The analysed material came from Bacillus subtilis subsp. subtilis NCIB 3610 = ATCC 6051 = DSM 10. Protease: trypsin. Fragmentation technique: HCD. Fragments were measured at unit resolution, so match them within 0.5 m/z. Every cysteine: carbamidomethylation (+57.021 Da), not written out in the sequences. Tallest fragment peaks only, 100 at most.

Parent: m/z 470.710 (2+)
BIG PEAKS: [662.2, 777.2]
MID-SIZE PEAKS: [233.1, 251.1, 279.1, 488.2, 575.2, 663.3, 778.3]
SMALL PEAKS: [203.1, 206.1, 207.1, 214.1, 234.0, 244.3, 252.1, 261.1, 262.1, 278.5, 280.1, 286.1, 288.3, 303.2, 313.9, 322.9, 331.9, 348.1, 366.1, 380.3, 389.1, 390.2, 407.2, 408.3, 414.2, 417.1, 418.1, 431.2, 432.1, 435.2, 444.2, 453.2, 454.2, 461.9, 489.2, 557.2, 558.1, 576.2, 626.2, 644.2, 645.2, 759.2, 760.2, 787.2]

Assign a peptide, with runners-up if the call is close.
YDSSGQQR
Confidence in the match: 99%

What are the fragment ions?
251.1 = a2, 279.1 = b2, 286.1 = y2-NH3, 303.2 = y2, 348.1 = b3-H2O, 366.1 = b3, 431.2 = y3, 432.1 = y3 iso1, 453.2 = b4, 454.2 = b4 iso1, 488.2 = y4, 489.2 = y4 iso1, 575.2 = y5, 576.2 = y5 iso1, 644.2 = y6-H2O, 645.2 = y6-NH3, 662.2 = y6, 663.3 = y6 iso1, 759.2 = y7-H2O, 777.2 = y7, 778.3 = y7 iso1

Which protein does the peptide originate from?
Alkanesulfonate monooxygenase (ssuD, P40402), residues 263 to 270.

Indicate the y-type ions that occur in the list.
y2, y3, y4, y5, y6 and y7.

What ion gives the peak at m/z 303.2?
m/z 303.2 represents y2, namely the last 2 residues (QR), charge 1+.

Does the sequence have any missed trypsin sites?
Missed sites: 0.